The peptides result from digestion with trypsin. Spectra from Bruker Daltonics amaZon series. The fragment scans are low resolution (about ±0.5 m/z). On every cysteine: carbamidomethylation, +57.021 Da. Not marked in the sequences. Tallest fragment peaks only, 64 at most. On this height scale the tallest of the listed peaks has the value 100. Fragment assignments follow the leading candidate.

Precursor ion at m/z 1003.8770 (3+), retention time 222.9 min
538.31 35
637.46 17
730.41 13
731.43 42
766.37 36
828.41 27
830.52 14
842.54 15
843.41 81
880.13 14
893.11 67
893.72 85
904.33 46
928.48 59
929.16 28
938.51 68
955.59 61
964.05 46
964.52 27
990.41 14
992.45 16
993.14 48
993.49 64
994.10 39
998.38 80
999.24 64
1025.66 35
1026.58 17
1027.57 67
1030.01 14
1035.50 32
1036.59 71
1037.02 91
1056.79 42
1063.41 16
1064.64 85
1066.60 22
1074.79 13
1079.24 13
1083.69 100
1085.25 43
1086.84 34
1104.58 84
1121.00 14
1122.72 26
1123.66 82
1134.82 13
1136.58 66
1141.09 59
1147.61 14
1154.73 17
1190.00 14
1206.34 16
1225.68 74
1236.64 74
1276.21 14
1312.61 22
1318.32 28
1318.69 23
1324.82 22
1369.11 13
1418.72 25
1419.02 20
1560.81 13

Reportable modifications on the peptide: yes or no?
No, nothing to report.

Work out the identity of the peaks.
538.31 is y4, 637.46 is y5, 766.37 is y6, 938.51 is y8, 1025.66 is y9, 1154.73 is y10, 1225.68 is y11, 1324.82 is y12, 731.43 is y13²⁺, 1560.81 is y14, 964.05 is y18²⁺, 1141.09 is y21²⁺, 904.33 is y24³⁺, 842.54 is b6, 955.59 is b7, 1083.69 is b8, 843.41 is b14²⁺, 893.11 is b15²⁺, 928.48 is b16²⁺, 993.49 is b17²⁺, 1037.02 is b18²⁺, 1122.72 is b20²⁺, 1236.64 is b22²⁺, 1318.32 is b23²⁺, 1369.11 is b24²⁺, 1418.72 is b25²⁺, 1066.60 is b8-NH3, 1026.58 is y9 iso1

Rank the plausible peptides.
WLYHEIIKPGVLVHVAESGDEVYTVR
ID confidence: confident, 99%

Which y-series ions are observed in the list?
y4, y5, y6, y8, y9, y10, y11, y12, y13, y14, y18, y21 and y24.

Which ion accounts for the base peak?
You are looking at b8 at m/z 1083.69, which corresponds to the first 8 residues (WLYHEIIK), charge 1+.

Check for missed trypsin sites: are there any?
It has none.